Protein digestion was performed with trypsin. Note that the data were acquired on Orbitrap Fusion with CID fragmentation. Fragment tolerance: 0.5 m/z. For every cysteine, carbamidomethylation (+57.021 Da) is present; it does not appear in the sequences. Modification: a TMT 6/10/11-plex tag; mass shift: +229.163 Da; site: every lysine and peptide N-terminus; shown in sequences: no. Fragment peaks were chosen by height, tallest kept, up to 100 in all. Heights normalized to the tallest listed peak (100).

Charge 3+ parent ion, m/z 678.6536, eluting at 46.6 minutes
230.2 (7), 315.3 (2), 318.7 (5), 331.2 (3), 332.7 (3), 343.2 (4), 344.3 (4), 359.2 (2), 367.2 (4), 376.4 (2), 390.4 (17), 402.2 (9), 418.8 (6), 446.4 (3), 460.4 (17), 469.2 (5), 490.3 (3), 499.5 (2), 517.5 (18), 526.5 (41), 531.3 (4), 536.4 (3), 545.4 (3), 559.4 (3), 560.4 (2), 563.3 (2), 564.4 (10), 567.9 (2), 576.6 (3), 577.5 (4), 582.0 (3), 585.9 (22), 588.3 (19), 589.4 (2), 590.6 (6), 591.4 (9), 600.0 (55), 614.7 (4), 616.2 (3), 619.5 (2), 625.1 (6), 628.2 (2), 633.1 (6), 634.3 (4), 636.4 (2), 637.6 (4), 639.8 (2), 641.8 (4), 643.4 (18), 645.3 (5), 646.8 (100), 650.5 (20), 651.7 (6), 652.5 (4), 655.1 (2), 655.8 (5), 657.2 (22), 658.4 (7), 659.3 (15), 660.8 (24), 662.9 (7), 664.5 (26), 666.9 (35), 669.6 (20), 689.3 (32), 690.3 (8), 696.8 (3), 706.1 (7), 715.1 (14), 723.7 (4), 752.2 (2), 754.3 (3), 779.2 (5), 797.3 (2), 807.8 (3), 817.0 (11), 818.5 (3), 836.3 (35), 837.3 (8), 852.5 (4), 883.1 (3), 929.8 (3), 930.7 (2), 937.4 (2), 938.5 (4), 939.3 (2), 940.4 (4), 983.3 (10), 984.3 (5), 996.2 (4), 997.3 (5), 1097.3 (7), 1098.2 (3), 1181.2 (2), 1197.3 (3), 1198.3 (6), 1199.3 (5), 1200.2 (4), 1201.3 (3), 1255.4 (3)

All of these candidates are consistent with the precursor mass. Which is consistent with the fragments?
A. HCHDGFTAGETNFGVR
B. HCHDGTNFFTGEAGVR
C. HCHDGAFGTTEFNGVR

HCHDGTNFFTGEAGVR, choice B. b and y ions with a match: 17 for A, 27 for B and 18 for C.

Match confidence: 99%
Marked peaks:
ion	m/z
y3	331.2
b1	367.2
b4++	390.4
y4	402.2
b7++	526.5
y5	531.3
y6	588.3
y6 isotope	589.4
y11++ or b8++	600.0
b9-H2O++ or b3	664.5
y7	689.3
y7 isotope	690.3
y14++	754.3
b4	779.2
b12++	817.0
b5 or y8	836.3
b6	937.4
y9	983.3
y9 isotope	984.3